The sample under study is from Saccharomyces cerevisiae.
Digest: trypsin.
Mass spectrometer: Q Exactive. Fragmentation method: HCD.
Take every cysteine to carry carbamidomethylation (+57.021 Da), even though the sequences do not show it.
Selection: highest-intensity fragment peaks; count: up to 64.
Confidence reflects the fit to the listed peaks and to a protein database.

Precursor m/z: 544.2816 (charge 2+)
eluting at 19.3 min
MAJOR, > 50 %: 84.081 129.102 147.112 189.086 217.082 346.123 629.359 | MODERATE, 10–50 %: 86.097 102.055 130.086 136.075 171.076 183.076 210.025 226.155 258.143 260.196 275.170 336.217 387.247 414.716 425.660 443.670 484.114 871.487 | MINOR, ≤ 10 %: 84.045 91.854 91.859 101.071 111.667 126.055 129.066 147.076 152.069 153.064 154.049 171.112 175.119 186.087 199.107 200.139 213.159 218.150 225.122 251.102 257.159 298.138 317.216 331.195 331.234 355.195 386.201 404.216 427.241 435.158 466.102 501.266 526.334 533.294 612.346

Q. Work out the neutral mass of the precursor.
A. Applying (m/z − 1.00728) × 2 yields 1086.549 Da.

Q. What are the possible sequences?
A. SEEIPKEQK
Est. probability: 99%

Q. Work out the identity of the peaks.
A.
ion	m/z
Imm-E-H2O	84.045
Imm-K-NH3	84.081
Imm-L/I	86.097
Imm-Q	101.071
Imm-E	102.055
y1-H2O	129.102
y1-NH3	130.086
y1	147.112
a2	189.086
b2	217.082
int PK	226.155
y2-H2O	257.159
y2-NH3	258.143
y2	275.170
b3	346.123
int PKE	355.195
y3-H2O	386.201
y3	404.216
y7-H2O²⁺	427.241
y5	629.359
y7	871.487

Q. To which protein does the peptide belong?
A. Protein disulfide-isomerase EUG1 (EUG1, P32474), residues 366 to 374.

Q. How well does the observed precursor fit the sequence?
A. The error is -6.5 ppm relative to the theoretical m/z of 544.2851.

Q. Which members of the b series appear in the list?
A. b2 and b3.

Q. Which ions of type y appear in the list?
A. y1, y2, y3, y5 and y7.